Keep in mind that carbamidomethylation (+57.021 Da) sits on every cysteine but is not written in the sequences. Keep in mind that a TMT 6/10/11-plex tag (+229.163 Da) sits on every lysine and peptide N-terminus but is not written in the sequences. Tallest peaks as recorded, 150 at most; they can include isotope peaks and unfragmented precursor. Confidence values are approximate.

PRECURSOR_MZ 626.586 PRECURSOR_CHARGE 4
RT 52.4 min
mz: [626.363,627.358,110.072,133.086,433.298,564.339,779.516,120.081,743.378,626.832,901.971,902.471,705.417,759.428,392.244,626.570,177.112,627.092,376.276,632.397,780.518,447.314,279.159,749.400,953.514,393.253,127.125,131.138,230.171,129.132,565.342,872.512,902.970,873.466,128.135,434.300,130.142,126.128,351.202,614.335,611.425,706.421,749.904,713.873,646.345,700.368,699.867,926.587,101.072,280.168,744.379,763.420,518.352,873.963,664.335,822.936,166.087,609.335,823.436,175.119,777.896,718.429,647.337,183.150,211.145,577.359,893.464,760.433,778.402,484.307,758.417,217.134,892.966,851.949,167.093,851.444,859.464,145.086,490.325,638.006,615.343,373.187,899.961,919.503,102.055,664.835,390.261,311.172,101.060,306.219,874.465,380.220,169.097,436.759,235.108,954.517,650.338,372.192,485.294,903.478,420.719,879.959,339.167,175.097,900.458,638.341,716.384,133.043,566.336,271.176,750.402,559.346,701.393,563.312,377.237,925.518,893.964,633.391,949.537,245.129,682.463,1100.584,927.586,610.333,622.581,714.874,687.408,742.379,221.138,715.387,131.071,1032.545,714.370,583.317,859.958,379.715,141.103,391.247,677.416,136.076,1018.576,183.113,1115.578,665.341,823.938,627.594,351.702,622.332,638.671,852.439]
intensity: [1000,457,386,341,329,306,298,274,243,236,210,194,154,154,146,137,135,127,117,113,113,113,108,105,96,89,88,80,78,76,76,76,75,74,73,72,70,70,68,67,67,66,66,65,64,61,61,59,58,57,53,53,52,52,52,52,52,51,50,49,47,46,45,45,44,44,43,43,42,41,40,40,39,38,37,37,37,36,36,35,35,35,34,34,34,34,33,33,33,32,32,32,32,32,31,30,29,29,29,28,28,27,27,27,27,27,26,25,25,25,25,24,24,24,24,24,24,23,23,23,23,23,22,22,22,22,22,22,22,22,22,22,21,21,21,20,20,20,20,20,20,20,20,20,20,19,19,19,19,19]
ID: FLSQPFQVAEVFTGHMGK with a sodium ion in place of a proton (+21.982 Da); the site is not settled
Est. probability: 90%
Measured neutral mass: 2502.315 Da
Labelled peaks: y1 = 376.276, y2 = 433.298, y3 = 564.339, y4 = 701.393, y4^2 = 351.202, y5 = 758.417, y5^2 = 379.715, y6 = 859.464, y10^2 = 664.335, y11^2 = 713.873, y12^2 = 777.896, y13^2 = 851.444, y14^2 = 899.961, b1 = 377.237, b2 = 490.325, b3 = 577.359, b4 = 705.417, b6 = 949.537, b3-18 = 559.346, b4-18 = 687.408, a4 = 677.416, parent-17^4 = 622.332, internal-QPF = 373.187, imm Q = 101.072, imm H = 110.072, imm F = 120.081, whole tag = 230.171, tag reporter = 126.128, tag reporter = 127.125, tag reporter = 128.135, tag reporter = 129.132, tag reporter = 130.142, tag reporter = 131.138, y4^2 M+1 = 351.702, y2 M+1 = 434.300, y3 M+1 = 565.342, parent-17^4 M+1 = 622.581, y10^2 M+1 = 664.835, y10^2 M+2 = 665.341, b4 M+1 = 706.421, y11^2 M+1 = 714.370, y11^2 M+2 = 714.874, y12^2 M+1 = 778.402, y13^2 M+1 = 851.949, y14^2 M+1 = 900.458

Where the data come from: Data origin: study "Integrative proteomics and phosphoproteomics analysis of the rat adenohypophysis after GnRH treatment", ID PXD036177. The origin of the sample is Rattus norvegicus. Digestion was done with trypsin. Fragment spectra were generated by HCD and measured on Q Exactive HF.